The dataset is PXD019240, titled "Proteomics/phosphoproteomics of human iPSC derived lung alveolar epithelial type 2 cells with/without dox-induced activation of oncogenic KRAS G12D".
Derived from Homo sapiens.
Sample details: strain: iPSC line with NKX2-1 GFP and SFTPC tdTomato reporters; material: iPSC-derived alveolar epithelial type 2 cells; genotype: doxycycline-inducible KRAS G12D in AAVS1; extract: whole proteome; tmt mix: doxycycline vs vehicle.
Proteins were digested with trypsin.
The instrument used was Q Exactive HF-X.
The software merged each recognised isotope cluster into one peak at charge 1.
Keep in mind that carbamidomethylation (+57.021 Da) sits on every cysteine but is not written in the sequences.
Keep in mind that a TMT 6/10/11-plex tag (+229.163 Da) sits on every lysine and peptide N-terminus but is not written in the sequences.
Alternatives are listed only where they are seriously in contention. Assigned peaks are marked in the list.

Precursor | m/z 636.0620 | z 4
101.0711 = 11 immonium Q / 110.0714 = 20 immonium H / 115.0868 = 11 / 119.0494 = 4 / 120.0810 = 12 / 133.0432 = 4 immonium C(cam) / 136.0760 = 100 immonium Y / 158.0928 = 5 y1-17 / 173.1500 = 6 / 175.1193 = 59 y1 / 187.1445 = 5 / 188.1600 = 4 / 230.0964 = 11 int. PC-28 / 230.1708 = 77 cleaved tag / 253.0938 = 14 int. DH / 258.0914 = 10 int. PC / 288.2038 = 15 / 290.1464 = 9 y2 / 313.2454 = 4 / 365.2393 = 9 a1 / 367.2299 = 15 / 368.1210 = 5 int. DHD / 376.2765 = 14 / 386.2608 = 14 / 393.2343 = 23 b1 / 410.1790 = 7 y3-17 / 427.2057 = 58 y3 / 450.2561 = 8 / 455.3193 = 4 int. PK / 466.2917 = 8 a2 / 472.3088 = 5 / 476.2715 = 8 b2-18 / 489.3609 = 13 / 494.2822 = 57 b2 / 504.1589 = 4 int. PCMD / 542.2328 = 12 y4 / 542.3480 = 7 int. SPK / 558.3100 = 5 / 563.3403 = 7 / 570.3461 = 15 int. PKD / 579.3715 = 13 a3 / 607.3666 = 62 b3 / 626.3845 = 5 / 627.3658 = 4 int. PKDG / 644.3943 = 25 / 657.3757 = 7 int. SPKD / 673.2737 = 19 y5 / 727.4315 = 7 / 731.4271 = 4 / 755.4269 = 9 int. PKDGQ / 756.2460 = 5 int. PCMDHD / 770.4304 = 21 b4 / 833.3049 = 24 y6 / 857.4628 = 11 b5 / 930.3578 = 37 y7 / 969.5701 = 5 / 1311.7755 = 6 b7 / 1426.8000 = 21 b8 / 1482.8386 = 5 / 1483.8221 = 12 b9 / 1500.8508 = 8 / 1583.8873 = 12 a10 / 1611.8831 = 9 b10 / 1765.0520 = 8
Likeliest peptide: YTIYSPKDGQPCMDHDR [secure, 99%]
Modified residues: only the fixed ones
Formula: C104[13C]8H171N27[15N]2O34S2
Error: -0.2 ppm
Intensity explained: 80%
Protein match: Leucine--tRNA ligase, cytoplasmic (LARS1, Q9P2J5)
Protein positions: 237-253
Neutral mass: 2540.219 Da
Order not shown by the fragments: P6-K7